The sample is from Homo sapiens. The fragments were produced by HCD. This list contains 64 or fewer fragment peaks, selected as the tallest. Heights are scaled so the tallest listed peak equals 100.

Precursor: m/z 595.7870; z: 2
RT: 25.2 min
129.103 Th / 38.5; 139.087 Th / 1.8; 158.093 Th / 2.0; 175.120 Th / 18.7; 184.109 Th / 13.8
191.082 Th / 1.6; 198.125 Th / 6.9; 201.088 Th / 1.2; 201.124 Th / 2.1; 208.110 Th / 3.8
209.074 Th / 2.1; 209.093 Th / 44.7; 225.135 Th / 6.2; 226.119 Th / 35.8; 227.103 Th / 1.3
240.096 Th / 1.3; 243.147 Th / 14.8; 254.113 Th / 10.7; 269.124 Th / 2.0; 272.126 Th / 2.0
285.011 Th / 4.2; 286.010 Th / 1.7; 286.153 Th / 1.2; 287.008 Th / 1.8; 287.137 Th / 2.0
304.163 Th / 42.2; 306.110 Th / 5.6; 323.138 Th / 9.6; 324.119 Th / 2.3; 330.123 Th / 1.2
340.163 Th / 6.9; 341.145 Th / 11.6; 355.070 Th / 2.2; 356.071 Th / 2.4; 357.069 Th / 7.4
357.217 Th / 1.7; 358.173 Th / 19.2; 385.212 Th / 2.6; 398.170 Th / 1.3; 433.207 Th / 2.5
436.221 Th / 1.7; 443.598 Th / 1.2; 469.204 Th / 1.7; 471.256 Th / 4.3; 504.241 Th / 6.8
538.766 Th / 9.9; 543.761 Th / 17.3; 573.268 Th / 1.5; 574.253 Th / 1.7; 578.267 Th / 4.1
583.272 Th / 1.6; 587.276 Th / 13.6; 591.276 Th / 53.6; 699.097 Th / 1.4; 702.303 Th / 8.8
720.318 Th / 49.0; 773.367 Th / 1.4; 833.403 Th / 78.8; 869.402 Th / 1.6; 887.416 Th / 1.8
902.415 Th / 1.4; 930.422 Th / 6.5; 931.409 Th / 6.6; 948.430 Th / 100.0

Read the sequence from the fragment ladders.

The neutral mass is 1189.559 Da for the 2+ precursor at m/z 595.7870.

y ladder from the C-terminus, baseline water + proton = 19.018:
y1 175.120: +156.102 = R
y2 304.163: +129.043 = E
y3 433.207: +129.044 = E
y4 504.241: +71.034 = A
y5 591.276: +87.035 = S
y6 720.318: +129.042 = E
y7 833.403: +113.085 = L/I
y8 948.430: +115.027 = D
From the last y ion to the intact peptide (MH+): 242.14 = a gap consistent with E + L/I, or K + N

b ladder as read from the N-terminus, with a proton (1.007) as the base:
b2 243.147: +242.140 = a gap consistent with E + L/I, or K + N
b3 358.173: +115.026 = D
b4 471.256: +113.083 = L/I
b(n) 887.416: +416.160 = a gap (residues unknown)
From the last b ion to the whole peptide (MH+, less water): 285.14 = a gap consistent with E + R, or V + W

These steps get as far as {242.140}DLESAEER, leaving the gaps open. L stands for leucine or isoleucine, which have the same mass.

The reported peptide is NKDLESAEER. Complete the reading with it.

NK weighs 242.138, for the gap of 242.140.
The peptide's calculated mass is 1189.557 Da.

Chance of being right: 99%
Peaks accounted for: 948.430 = y8 | 833.403 = y7 | 591.276 = y5 | 720.318 = y6 | 304.163 = y2 | 226.119 = b2-NH3 | 358.173 = b3 | 175.120 = y1 | 243.147 = b2 | 587.276 = precursor-NH3^2 | 341.145 = b3-NH3 | 538.766 = y9^2 | 702.303 = y6-H2O | 340.163 = b3-H2O | 504.241 = y4 | 931.409 = y8-NH3 | 930.422 = y8-H2O | 225.135 = b2-H2O | 471.256 = b4 | 433.207 = y3 | 158.093 = y1-NH3 | 287.137 = y2-NH3 | 887.416 = b8 | 357.217 = int(KDL) | 574.253 = y5-NH3 | 583.272 = b5-NH3 | 869.402 = b8-H2O | 573.268 = y5-H2O | 286.153 = y2-H2O | 201.088 = int(AE)